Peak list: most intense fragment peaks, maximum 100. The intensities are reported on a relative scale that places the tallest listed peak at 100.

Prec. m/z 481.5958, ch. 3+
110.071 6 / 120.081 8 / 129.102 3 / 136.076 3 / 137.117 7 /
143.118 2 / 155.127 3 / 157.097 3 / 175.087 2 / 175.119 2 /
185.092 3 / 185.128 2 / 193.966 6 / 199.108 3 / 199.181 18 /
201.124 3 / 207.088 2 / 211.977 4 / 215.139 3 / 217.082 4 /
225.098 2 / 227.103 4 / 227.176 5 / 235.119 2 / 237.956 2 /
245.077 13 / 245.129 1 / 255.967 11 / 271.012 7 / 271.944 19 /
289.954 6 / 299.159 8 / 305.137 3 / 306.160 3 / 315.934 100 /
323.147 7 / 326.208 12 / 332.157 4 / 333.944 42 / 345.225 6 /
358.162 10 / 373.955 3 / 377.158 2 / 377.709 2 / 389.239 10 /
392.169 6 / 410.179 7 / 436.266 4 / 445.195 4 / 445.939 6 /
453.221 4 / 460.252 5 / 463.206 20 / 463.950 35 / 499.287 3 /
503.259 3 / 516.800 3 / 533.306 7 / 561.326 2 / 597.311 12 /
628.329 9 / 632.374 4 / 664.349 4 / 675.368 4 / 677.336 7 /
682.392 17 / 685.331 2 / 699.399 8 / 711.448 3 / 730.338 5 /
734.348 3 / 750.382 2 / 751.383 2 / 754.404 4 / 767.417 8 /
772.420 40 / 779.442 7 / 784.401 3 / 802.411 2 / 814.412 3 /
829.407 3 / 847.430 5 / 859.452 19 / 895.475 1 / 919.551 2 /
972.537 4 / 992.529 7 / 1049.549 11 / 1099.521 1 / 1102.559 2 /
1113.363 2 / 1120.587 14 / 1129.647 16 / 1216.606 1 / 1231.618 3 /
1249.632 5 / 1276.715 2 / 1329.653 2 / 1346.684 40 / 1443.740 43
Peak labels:
m/z 155.127: y1
m/z 389.239: y3
m/z 561.326: y5
m/z 675.368: y6
m/z 772.420: y7
m/z 859.452: y8
m/z 972.537: y9
m/z 1216.606: y11
m/z 227.176: b2
m/z 137.117: y1-18
m/z 754.404: y7-18
m/z 377.709: y7-18^2
m/z 199.181: a2
m/z 110.071: H immonium
Candidate sequences:
1) LLDELSPNTAPHK[+8.0142], probability 90%
Modified residues: a heavy SILAC label on K13
Elemental formula: C57[13C]6H103N15[15N]2O21
Theoretical neutral mass: 1441.7656 Da
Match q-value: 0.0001
Species: Homo sapiens
Precursor neutral mass: 1441.766 Da
Residues whose order the peaks leave open: D3-E4, T9-A10, P11-H12

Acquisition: This one is from Homo sapiens. Sample conditions: strain: Jurkat T cells with heavy-labelled Raji B cells; material: PD-1-OST affinity-purified complexes from cell lysate; extract: Strep-Tactin affinity purification. enzyme=trypsin. MS/MS acquired on Orbitrap Fusion Lumos. Fragments with a clear isotope pattern were recalculated as singly charged ions.